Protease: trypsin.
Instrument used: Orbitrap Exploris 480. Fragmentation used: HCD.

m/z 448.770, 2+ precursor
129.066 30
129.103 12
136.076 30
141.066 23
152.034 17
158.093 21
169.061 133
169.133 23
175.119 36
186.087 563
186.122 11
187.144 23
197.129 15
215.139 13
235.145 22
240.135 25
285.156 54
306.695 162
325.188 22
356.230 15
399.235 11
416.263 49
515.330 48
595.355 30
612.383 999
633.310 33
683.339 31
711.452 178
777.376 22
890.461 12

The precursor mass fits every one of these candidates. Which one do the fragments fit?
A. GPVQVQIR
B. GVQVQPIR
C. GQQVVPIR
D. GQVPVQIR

GQVPVQIR, option D. The number of matched b and y ions is 3 for A, 4 for B, 4 for C and 9 for D.

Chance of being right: 99%
Ion assignments: 175.119 y1; 416.263 y3; 515.330 y4; 612.383 y5; 306.695 y5++; 711.452 y6; 356.230 y6++; 186.087 b2; 285.156 b3; 399.235 y3-NH3; 595.355 y5-NH3; 169.061 b2-NH3; 158.093 a2; 169.133 VP-CO internal; 197.129 VP internal; 325.188 QVP internal